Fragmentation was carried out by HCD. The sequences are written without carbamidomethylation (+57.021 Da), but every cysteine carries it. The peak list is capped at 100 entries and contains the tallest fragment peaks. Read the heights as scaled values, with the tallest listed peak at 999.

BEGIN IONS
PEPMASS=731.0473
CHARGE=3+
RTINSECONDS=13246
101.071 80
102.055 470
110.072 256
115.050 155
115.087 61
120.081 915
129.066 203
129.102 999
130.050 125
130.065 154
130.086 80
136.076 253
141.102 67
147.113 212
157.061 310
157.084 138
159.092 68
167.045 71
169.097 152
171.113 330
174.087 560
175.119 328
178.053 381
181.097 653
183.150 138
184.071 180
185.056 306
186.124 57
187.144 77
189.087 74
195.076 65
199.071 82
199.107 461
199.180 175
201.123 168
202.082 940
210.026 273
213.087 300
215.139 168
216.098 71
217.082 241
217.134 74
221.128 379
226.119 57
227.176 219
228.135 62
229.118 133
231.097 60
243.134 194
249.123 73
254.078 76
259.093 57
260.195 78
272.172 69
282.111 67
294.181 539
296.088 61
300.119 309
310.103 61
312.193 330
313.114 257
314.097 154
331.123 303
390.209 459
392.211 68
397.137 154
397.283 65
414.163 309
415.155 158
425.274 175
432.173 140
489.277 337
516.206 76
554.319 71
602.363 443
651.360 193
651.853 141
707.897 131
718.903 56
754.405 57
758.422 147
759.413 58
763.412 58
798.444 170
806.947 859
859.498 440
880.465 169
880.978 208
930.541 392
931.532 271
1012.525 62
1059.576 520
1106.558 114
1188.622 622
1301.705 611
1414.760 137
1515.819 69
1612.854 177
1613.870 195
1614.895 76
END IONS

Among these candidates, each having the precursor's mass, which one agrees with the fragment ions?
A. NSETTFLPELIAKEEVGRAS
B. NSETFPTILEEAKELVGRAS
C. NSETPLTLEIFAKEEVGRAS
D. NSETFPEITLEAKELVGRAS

Choice B, NSETFPTILEEAKELVGRAS.

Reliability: 0.99
Matched peaks:
| m/z | ion |
|---|---|
| 202.082 | b2 |
| 120.081 | F immonium |
| 806.947 | y15^2 |
| 181.097 | internal PT-H2O |
| 1188.622 | y11 |
| 1301.705 | y12 |
| 174.087 | a2 |
| 294.181 | internal PTI-H2O |
| 1059.576 | y10 |
| 102.055 | E immonium |
| 199.107 | internal PT |
| 390.209 | y4 |
| 602.363 | y6 |
| 859.498 | y8 |
| 930.541 | y9 |
| 221.128 | internal TF-CO |
| 489.277 | y5 |
| 171.113 | internal PT-CO |
| 312.193 | internal PTI |
| 414.163 | b4-H2O |
| 185.056 | b2-NH3 |
| 331.123 | b3 |
| 213.087 | internal ET-H2O |
| 313.114 | b3-H2O |
| 217.082 | internal SE |
| 227.176 | internal IL |
| 243.134 | internal LE |
| 651.360 | y12^2 |
| 184.071 | b2-H2O |
| 199.180 | internal IL-CO |
| 425.274 | internal PTIL |
| 215.139 | internal TI |
| 314.097 | b3-NH3 |
| 758.422 | y14^2 |
| 432.173 | b4 |
| 707.897 | y13^2 |
| 199.071 | internal SE-H2O |
| 187.144 | internal TI-CO |
| 189.087 | internal SE-CO |
| 249.123 | internal TF |
| 554.319 | internal PTILE |
| 231.097 | internal ET |
| 259.093 | internal EE |